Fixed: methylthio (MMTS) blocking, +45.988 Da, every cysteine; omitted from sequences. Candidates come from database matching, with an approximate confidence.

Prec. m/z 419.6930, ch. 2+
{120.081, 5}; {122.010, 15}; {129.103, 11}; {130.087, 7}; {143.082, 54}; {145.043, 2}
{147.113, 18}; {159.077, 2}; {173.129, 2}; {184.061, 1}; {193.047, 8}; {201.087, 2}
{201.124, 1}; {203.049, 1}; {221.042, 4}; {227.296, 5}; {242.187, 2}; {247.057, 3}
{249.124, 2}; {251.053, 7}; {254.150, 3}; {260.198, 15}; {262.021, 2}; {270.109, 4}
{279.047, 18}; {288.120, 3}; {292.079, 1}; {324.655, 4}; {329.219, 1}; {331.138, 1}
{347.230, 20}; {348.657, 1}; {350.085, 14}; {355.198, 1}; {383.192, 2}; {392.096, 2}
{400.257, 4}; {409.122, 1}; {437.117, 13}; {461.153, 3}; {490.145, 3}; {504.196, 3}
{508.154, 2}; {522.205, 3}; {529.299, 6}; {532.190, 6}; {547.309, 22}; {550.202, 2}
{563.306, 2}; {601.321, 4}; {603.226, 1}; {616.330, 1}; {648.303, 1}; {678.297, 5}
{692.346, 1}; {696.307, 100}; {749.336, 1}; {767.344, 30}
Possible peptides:
  AACEASLK | almost certain
Modifications: only the fixed ones
Share of listed intensity explained: 81%
Backbone bonds with an ion: 6 of 7
Marked peaks: y1 at 147.113 | y2 at 260.198 | y3 at 347.230 | y5 at 547.309 | y6 at 696.307 | y6++ at 348.657 | y7 at 767.344 | b2 at 143.082 | b3 at 292.079 | y1-H2O at 129.103 | y1-NH3 at 130.087 | y2-H2O at 242.187 | y3-H2O at 329.219 | y4-H2O at 400.257 | y4-NH3++ at 201.124 | y5-H2O at 529.299 | y6-H2O at 678.297 | y7-H2O at 749.336 | internal AS at 159.077 | internal AC-CO at 193.047 | internal EA at 201.087 | internal AC at 221.042 | internal CE-CO at 251.053 | internal EAS-H2O at 270.109 | internal CE at 279.047 | internal EAS at 288.120 | internal ACE at 350.085 | internal CEAS at 437.117

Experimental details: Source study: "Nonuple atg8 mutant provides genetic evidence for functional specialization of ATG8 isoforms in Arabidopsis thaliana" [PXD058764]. The sample is from Arabidopsis thaliana. Recorded for this sample: strain: Col-0; material: seedlings, 7-day-old; extract: streptavidin pull-down of biotinylated proteins, on-bead trypsin digest. Cleaved with trypsin. These are HCD spectra acquired on Orbitrap Exploris 480.